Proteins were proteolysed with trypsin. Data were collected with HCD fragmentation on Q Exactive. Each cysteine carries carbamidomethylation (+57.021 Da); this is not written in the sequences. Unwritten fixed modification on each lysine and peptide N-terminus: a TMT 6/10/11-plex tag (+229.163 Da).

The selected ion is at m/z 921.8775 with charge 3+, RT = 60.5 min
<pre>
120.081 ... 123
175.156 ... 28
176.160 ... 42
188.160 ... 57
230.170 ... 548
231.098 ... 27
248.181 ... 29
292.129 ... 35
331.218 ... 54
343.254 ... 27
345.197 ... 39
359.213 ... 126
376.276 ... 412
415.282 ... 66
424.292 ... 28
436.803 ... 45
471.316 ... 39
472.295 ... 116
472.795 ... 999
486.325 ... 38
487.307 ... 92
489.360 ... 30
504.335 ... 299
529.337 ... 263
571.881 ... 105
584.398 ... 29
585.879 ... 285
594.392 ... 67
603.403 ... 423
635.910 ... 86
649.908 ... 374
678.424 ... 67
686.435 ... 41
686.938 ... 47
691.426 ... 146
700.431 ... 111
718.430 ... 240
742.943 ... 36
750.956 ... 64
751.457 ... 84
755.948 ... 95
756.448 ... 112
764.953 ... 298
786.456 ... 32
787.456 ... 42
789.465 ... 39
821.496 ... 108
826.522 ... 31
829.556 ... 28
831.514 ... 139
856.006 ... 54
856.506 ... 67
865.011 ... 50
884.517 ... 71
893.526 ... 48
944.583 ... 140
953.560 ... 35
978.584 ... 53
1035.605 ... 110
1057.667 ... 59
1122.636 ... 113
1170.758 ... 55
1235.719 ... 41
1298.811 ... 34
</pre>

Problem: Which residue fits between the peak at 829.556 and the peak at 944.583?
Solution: Taking the difference yields 115.027, in agreement with aspartate (D), residue mass 115.027.

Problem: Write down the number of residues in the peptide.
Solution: Residues: 18.

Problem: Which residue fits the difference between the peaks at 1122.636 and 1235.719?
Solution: Difference 113.083, in line with leucine or isoleucine (L/I) (residue mass 113.084).

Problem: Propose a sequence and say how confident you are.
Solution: ELKDLLQTELSGFLDVQK [99%]

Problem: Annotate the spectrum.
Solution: 120.081 [immonium F], 230.170 [whole tag], 231.098 [int(TE)], 292.129 [int(SGF)], 331.218 [a1], 359.213 [b1], 376.276 [y1], 415.282 [b3(2+)], 472.295 [b2], 472.795 [b4(2+)], 486.325 [y2-H2O], 487.307 [y2-NH3], 504.335 [y2], 529.337 [b5(2+)], 585.879 [b6(2+)], 603.403 [y3], 649.908 [b7(2+)], 691.426 [b8-H2O(2+)], 700.431 [b8(2+)], 718.430 [y4], 755.948 [b9-H2O(2+)], 756.448 [b9-NH3(2+)], 764.953 [b9(2+)], 821.496 [b10(2+)], 829.556 [b3], 831.514 [y5], 856.006 [b11-H2O(2+)], 856.506 [b11-NH3(2+)], 865.011 [b11(2+)], 884.517 [b12-H2O(2+)], 893.526 [b12(2+)], 944.583 [b4], 978.584 [y6], 1035.605 [y7], 1057.667 [b5], 1122.636 [y8], 1170.758 [b6], 1235.719 [y9], 1298.811 [b7]

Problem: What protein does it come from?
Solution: Protein S100-A1 (S100a1, P56565), residues 33 to 50.

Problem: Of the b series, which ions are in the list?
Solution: b1, b2, b3, b4, b5, b6, b7, b8, b9, b10, b11 and b12.

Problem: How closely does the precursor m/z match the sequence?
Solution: That is an error of +2.5 ppm, since the calculated m/z is 921.8752.